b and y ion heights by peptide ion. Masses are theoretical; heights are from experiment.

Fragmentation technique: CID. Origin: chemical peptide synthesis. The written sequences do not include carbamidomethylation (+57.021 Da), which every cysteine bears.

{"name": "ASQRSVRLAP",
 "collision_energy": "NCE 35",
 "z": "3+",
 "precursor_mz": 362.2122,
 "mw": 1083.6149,
 "peaks": [[116.071, 6, "y1"], [159.076, 3, "b2"], [187.108, 1, "y2"], [222.122, 1, "b4(2+)"], [265.638, 1, "b5(2+)"], [278.184, 1, "y5(2+)"], [287.135, 1, "b3"], [300.192, 1, "y3"], [315.172, 1, "b6(2+)"], [393.222, 2, "b7(2+)"], [399.751, 3, "y7(2+)"], [443.236, 1, "b4"], [449.764, 4, "b8(2+)"], [456.293, 4, "y4"], [463.780, 43, "y8(2+)"], [485.283, 100, "b9(2+)"], [507.296, 22, "y9(2+)"], [530.268, 1, "b5"], [555.361, 1, "y5"], [629.337, 1, "b6"], [642.393, 1, "y6"]]}

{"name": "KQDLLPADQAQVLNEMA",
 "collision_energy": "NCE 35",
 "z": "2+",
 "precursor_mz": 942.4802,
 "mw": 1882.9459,
 "peaks": [[372.188, 2, "b3"], [441.240, 1, "b8(2+)"], [464.181, 1, "y4"], [485.272, 7, "b4"], [505.269, 1, "b9(2+)"], [577.265, 5, "y5"], [598.356, 68, "b5"], [676.333, 5, "y6"], [695.409, 2, "b6"], [766.446, 14, "b7"], [767.915, 2, "b14(2+)"], [804.392, 8, "y7"], [832.436, 24, "b15(2+)"], [875.429, 10, "y8"], [881.473, 14, "b8"], [897.956, 26, "b16(2+)"], [1003.488, 7, "y9"], [1009.531, 10, "b9"], [1080.568, 8, "b10"], [1118.515, 4, "y10"], [1189.552, 1, "y11"], [1208.627, 12, "b11"], [1286.604, 100, "y12"], [1307.695, 25, "b12"], [1399.689, 7, "y13"], [1420.779, 16, "b13"], [1512.773, 3, "y14"], [1534.822, 3, "b14"], [1627.800, 1, "y15"], [1663.865, 2, "b15"]]}

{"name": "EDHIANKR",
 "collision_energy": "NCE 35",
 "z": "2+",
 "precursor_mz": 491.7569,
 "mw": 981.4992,
 "peaks": [[175.119, 12, "y1"], [245.077, 1, "b2"], [248.114, 1, "b4(2+)"], [301.193, 1, "y5(2+)"], [303.214, 2, "y2"], [369.722, 100, "y6(2+)"], [382.136, 10, "b3"], [417.257, 6, "y3"], [427.236, 9, "y7(2+)"], [488.294, 4, "y4"], [495.220, 1, "b4"], [566.257, 3, "b5"], [601.378, 15, "y5"], [680.300, 2, "b6"], [738.437, 2, "y6"], [808.395, 5, "b7"], [853.464, 1, "y7"]]}

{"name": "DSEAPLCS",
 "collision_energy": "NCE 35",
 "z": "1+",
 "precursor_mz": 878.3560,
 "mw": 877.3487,
 "peaks": [[266.081, 6, "y2"], [332.109, 1, "b3"], [379.165, 1, "y3"], [403.146, 2, "b4"], [476.217, 100, "y4"], [500.199, 1, "b5"], [547.254, 17, "y5"], [613.283, 14, "b6"], [676.297, 4, "y6"], [763.329, 2, "y7"], [773.313, 56, "b7"]]}

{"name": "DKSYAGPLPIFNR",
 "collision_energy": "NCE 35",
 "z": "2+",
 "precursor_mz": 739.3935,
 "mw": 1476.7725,
 "peaks": [[244.129, 5, "b2"], [289.162, 2, "y2"], [311.645, 1, "b6(2+)"], [331.161, 4, "b3"], [360.172, 1, "b7(2+)"], [380.229, 1, "y6(2+)"], [436.230, 12, "y3"], [457.266, 1, "y8(2+)"], [465.240, 1, "b9(2+)"], [492.785, 1, "y9(2+)"], [494.225, 9, "b4"], [549.314, 4, "y4"], [565.262, 17, "b5"], [574.317, 2, "y10(2+)"], [595.316, 1, "b11(2+)"], [617.833, 1, "y11(2+)"], [622.283, 11, "b6"], [646.367, 45, "y5"], [652.338, 2, "b12(2+)"], [681.880, 40, "y12(2+)"], [719.336, 2, "b7"], [759.451, 2, "y6"], [832.420, 16, "b8"], [856.504, 52, "y7"], [913.525, 100, "y8"], [929.473, 2, "b9"], [984.562, 48, "y9"], [1042.557, 9, "b10"], [1147.626, 23, "y10"], [1189.625, 3, "b11"], [1234.658, 30, "y11"], [1303.668, 3, "b12"], [1362.753, 1, "y12"]]}

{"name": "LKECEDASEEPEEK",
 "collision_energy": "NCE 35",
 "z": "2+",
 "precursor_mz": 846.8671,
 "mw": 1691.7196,
 "peaks": [[242.186, 3, "b2"], [276.155, 12, "y2"], [371.229, 10, "b3"], [405.198, 2, "y3"], [423.687, 1, "b7(2+)"], [424.188, 1, "y7(2+)"], [467.203, 1, "b8(2+)"], [502.251, 100, "y4"], [517.220, 1, "y9(2+)"], [531.260, 3, "b4"], [596.245, 1, "b10(2+)"], [631.293, 27, "y5"], [644.772, 2, "b11(2+)"], [660.302, 8, "b5"], [709.293, 1, "b12(2+)"], [726.278, 2, "y12(2+)"], [760.336, 13, "y6"], [773.814, 4, "b13(2+)"], [775.329, 36, "b6"], [790.325, 33, "y13(2+)"], [918.405, 57, "y8"], [933.398, 10, "b8"], [1033.432, 38, "y9"], [1062.441, 30, "b9"], [1162.475, 19, "y10"], [1191.483, 94, "b10"], [1288.536, 2, "b11"], [1322.505, 37, "y11"], [1417.579, 26, "b12"], [1451.548, 67, "y12"], [1546.621, 15, "b13"]]}

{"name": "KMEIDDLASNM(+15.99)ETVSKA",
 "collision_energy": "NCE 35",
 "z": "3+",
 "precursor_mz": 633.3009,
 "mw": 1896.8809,
 "peaks": [[195.096, 2, "b3(2+)"], [218.150, 7, "y2"], [253.153, 3, "y5(2+)"], [260.143, 1, "b2"], [305.182, 18, "y3"], [309.152, 1, "b5(2+)"], [389.185, 3, "b3"], [391.192, 6, "y7(2+)"], [404.250, 14, "y4"], [423.207, 2, "b7(2+)"], [448.213, 9, "y8(2+)"], [458.726, 10, "b8(2+)"], [491.729, 16, "y9(2+)"], [502.242, 12, "b9(2+)"], [502.269, 12, "b4"], [505.298, 11, "y5"], [527.248, 18, "y10(2+)"], [559.263, 10, "b10(2+)"], [617.296, 11, "b5"], [641.303, 3, "y12(2+)"], [697.302, 13, "b12(2+)"], [698.817, 6, "y13(2+)"], [732.323, 12, "b6"], [747.826, 18, "b13(2+)"], [781.376, 4, "y7"], [797.360, 53, "b14(2+)"], [819.880, 7, "y15(2+)"], [840.876, 100, "b15(2+)"], [845.407, 13, "b7"], [885.400, 19, "y16(2+)"], [895.419, 9, "y8"], [904.924, 33, "b16(2+)"], [916.444, 17, "b8"], [982.451, 13, "y9"], [1003.477, 5, "b9"], [1053.488, 4, "y10"], [1117.519, 1, "b10"], [1166.572, 1, "y11"], [1264.555, 1, "b11"], [1281.599, 1, "y12"], [1509.710, 1, "y14"], [1593.714, 1, "b14"]]}